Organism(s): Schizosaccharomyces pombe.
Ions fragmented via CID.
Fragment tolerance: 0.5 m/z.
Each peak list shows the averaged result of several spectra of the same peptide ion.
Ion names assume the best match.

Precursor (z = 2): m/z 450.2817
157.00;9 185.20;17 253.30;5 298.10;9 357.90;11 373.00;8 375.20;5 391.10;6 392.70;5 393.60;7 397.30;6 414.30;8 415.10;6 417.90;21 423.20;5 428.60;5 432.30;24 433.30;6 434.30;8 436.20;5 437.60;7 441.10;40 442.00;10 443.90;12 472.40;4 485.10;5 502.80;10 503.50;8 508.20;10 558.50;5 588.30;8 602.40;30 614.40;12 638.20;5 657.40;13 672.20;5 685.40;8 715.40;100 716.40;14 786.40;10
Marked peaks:
  375.20 y3
  602.40 y5
  715.40 y6
  786.40 y7
  185.20 b2
  298.10 b3
  397.30 b4
  638.20 b6
  485.10 y4-H2O
  508.20 b5-NH3
  157.00 a2
  441.10 precursor-H2O 2+
  716.40 y6 isotope
Putative peptide: LALVQLDK [99%]
Monoisotopic mass: 898.5488 Da
Share of listed intensity explained: 53%
Backbone bonds with an ion: 6 of 7
Order not fixed by the main ion series: D7-K8